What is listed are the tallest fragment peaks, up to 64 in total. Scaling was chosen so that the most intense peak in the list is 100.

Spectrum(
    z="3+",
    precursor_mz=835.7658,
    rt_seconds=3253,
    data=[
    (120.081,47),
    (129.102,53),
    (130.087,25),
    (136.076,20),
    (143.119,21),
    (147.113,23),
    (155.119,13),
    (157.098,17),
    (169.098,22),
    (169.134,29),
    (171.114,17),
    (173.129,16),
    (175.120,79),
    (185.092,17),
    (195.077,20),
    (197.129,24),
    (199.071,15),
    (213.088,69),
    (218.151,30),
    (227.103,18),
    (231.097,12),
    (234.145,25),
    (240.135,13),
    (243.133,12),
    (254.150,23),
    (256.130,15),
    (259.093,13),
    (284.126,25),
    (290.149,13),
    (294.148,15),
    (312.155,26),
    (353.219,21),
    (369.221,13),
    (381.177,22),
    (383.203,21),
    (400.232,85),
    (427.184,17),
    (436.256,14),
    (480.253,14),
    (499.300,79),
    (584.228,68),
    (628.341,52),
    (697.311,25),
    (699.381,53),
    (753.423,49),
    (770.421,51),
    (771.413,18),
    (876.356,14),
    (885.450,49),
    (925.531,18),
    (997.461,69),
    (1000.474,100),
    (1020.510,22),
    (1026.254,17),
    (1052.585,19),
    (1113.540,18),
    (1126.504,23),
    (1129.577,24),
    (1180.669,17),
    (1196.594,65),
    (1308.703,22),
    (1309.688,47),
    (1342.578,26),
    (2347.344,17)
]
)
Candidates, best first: {"TKKGKPNIGQEQPVDDAAEVPQR": "probable"}
Chemical formula: C106H177N33O37 | Theoretical neutral mass: 2504.2983 Da | Species: Homo sapiens | Precursor neutral mass: 2504.276 Da
Annotation:
m/z 171.114: b3-NH3++
m/z 175.120: y1
m/z 312.155: PVD internal
m/z 369.221: b7-NH3++
m/z 383.203: y3-NH3
m/z 400.232: y3
m/z 427.184: PVDD internal
m/z 499.300: y4
m/z 628.341: y5
m/z 699.381: y6
m/z 753.423: b14++
m/z 770.421: y7
m/z 885.450: y8
m/z 1000.474: y9
m/z 1129.577: y21-H2O++
m/z 1196.594: y11

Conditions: In terms of species, the sample is from Homo sapiens. How were the ions fragmented? By HCD.